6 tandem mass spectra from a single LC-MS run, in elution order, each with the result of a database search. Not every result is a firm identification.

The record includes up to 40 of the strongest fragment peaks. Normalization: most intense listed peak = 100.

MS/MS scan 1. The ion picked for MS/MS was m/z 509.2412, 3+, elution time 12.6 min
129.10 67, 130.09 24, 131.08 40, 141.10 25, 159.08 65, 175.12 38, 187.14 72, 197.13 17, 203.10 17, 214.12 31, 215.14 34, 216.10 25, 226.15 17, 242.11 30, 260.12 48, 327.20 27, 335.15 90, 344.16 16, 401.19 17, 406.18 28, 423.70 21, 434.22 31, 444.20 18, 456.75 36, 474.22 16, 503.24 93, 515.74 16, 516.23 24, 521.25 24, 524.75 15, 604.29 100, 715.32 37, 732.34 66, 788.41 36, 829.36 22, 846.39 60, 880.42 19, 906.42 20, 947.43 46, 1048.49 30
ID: no peptide assigned

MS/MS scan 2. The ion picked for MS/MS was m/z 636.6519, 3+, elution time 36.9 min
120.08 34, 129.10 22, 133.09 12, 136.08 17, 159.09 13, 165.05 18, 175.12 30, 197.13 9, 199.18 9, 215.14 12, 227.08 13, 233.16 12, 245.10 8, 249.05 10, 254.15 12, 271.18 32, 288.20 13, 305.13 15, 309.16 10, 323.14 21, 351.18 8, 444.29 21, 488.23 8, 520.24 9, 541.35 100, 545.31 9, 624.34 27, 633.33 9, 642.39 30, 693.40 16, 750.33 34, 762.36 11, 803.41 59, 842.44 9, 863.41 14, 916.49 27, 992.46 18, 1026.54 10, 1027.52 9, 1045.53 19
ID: SFAFILYTTTWQC[+57.0215]LR with an M+1 precursor (moderate, 65%); else anything else (very weak, 35%)
Assigned peaks:
* 175.12 = y1+
* 288.20 = y2+
* 762.36 = y5+
* 863.41 = y6+
* 842.44 = b7+
* 271.18 = y2-NH3+
* 1026.54 = b9-H2O+
* 120.08 = F immonium
* 136.08 = Y immonium
* 159.09 = W immonium

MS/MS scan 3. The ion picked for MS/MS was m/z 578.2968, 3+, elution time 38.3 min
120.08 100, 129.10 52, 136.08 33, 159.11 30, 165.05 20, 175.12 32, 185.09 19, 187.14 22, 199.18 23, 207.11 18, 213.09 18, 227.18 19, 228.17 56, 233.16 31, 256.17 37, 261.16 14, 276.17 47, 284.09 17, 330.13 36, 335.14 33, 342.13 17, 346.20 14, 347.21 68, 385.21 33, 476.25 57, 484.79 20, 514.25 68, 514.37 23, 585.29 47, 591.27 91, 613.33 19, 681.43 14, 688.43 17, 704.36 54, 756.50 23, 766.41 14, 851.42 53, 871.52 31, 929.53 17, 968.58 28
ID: [+57.0215]-VVEEAPSIFLDAETR (moderate, 75%); else anything else (very weak, 25%)
Assigned peaks:
* 175.12 = y1+
* 276.17 = y2+
* 476.25 = y4+
* 591.27 = y5+
* 704.36 = y6+
* 851.42 = y7+
* 256.17 = b2+
* 385.21 = b3+
* 514.25 = b4+
* 585.29 = b5+
* 129.10 = a1+
* 228.17 = a2+
* 185.09 = PS internal
* 233.16 = IF-CO internal
* 261.16 = IF internal
* 330.13 = EEA internal
* 120.08 = F immonium

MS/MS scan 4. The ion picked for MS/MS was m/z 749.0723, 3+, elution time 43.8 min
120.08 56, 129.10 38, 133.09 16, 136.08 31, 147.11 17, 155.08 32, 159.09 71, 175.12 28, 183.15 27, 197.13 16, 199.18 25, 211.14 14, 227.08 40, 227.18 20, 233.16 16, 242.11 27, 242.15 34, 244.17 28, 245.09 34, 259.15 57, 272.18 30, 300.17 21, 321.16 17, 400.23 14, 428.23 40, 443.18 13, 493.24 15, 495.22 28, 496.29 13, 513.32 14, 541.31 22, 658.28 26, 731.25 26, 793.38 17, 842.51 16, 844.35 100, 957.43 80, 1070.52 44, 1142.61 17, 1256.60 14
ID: SVKIYRGALWILGEYC[+57.0215]STK with an M+1 precursor (strong, 90%)
Modifications: carbamidomethylation on C16 | Molecular formula: C103H162N26O28S | Calculated monoisotopic mass: 2243.1773 Da | Matched intensity: 44%
Assigned peaks:
* 147.11 = y1+
* 495.22 = y4+
* 658.28 = y5+
* 844.35 = y7+
* 957.43 = y8+
* 1070.52 = y9+
* 1256.60 = y10+
* 129.10 = y1-H2O+
* 242.15 = GAL internal
* 428.23 = GALW internal
* 136.08 = Y immonium
* 159.09 = W immonium

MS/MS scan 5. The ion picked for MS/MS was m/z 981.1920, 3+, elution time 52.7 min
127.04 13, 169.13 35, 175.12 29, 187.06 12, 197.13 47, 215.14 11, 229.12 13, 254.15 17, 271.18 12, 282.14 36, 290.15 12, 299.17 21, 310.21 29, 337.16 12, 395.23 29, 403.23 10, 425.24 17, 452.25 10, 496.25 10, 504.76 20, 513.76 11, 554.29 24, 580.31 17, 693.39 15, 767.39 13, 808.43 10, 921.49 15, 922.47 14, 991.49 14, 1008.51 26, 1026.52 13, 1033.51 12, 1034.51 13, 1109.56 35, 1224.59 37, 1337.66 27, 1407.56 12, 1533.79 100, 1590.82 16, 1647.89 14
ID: no confident match

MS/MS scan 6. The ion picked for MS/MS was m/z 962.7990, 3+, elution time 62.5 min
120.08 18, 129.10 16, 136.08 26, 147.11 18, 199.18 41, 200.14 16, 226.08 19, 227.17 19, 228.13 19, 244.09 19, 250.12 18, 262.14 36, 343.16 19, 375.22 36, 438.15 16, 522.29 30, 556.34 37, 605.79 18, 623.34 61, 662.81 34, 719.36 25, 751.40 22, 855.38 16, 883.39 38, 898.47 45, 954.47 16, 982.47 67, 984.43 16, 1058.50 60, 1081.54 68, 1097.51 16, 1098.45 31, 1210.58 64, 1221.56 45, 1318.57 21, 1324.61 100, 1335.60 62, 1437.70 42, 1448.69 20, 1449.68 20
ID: no peptide assigned

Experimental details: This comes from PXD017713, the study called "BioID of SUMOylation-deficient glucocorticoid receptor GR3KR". Biological source: Homo sapiens. BioID proximity labelling was used to assess how SUMOylation of the glucocorticoid receptor affects its protein-protein interactions. HEK293 Flp-In T-REx cells expressing a BirA*-fused SUMOylation-deficient GR mutant (K277,293,703R) were treated with dexamethasone or ethanol vehicle together with biotin, in triplicate. Sample details: strain: Flp-In 293 T-REx; material: cells; genotype: BirA*-GR3KR SUMOylation-deficient glucocorticoid receptor (K277,293,703R), tetracycline-inducible; treatment: vehicle (ethanol); time: 6 h; extract: Strep-Tactin biotin pull-down. Proteins were subjected to digestion with trypsin. These are HCD spectra acquired on LTQ Orbitrap Elite.